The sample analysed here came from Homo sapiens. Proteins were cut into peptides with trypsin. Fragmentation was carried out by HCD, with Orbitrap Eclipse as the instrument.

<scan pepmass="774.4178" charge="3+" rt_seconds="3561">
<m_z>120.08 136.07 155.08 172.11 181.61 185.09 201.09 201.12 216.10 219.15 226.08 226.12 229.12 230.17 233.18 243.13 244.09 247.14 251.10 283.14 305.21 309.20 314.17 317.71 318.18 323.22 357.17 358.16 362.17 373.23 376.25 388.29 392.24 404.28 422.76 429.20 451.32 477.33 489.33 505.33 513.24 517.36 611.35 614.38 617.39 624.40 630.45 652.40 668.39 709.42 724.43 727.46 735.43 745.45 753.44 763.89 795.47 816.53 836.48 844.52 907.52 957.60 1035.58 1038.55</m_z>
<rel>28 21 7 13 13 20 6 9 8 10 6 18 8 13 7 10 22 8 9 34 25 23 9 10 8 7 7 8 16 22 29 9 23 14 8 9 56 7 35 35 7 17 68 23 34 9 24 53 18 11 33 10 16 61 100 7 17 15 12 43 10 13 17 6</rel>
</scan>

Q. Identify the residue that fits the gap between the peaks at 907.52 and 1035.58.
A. A difference of 128.06 is observed; it matches glutamine (Q), residue mass 128.06.

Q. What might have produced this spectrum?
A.
* [TMTpro]-SLFTPGQFTNEALC[Carbamidomethyl]K[TMTpro], probability 99%

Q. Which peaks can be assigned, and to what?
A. 451.32 = y1+; 611.35 = y2+; 724.43 = y3+; 795.47 = y4+; 1038.55 = y6+; 392.24 = b1+; 505.33 = b2+; 652.40 = b3+; 753.44 = b4+; 907.52 = b6+; 1035.58 = b7+; 735.43 = b4-H2O+; 477.33 = a2+; 624.40 = a3+; 283.14 = int(PGQ); 314.17 = int(EAL); 120.08 = Imm-F; 305.21 = whole tag

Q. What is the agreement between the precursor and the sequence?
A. The calculated m/z is 774.4200, so the error is -2.9 ppm.

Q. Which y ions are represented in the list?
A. y1, y2, y3, y4 and y6.

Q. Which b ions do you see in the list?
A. b1, b2, b3, b4, b6 and b7.